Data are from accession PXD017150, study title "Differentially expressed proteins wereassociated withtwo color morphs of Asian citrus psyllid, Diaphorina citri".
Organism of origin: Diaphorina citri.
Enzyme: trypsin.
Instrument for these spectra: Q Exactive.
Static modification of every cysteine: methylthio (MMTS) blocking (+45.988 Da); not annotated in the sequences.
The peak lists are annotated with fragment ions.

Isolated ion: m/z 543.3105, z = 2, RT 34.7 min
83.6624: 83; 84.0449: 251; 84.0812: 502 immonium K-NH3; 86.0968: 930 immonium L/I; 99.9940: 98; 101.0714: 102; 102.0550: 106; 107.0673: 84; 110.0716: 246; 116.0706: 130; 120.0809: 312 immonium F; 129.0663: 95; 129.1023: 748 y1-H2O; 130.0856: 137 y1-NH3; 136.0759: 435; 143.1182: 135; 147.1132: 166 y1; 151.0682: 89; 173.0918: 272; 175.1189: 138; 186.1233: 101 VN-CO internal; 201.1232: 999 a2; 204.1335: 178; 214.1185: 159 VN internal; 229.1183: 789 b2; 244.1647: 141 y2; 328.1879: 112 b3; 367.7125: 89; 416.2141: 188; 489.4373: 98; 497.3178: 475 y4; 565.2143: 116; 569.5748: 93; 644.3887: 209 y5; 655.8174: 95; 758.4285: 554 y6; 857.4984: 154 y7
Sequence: DLVNFPRPK (secure, 99%)
Precursor mass error: +3.2 ppm; Explained intensity: 68%; Backbone bonds with an ion: 6 of 8; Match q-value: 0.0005; Precursor neutral mass: 1084.606 Da; Residues whose order the peaks leave open: D1-L2, P6-R7